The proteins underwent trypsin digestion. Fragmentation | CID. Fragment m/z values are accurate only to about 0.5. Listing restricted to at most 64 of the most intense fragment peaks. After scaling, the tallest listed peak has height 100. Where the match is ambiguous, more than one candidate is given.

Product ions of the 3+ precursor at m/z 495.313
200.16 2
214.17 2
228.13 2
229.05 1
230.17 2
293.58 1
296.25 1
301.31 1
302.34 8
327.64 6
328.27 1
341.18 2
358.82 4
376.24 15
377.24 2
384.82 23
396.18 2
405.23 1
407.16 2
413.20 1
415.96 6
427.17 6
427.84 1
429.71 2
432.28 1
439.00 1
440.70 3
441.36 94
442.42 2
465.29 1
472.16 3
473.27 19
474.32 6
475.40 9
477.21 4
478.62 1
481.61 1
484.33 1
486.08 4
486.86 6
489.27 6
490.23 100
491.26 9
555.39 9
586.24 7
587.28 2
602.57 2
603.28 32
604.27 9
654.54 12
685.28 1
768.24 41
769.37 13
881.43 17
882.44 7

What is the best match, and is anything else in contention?
(tmt)-DPLVNLINK(tmt)
Posterior probability: 99%

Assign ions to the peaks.
ion	m/z
y(3)^2+	302.34
b(4)^2+	327.64
y(4)^2+	358.82
y(1)	376.24
y(1) isotope	377.24
b(5)^2+	384.82
y(5)^2+	415.96
b(6)^2+	441.36
y(2)-H2O	472.16
y(2)-NH3	473.27
y(2)-NH3 isotope	474.32
y(2)	490.23
y(2) isotope	491.26
y(3)-NH3	586.24
y(3)-NH3 isotope	587.28
y(3)	603.28
y(3) isotope	604.27
b(5)	768.24
b(5) isotope	769.37
b(6)	881.43
b(6) isotope	882.44

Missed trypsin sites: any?
Zero.

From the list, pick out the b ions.
b4, b5 and b6.

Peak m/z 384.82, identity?
Peak at m/z 384.82, assigned b(5)^2+: the first 5 residues (DPLVN), charge 2+.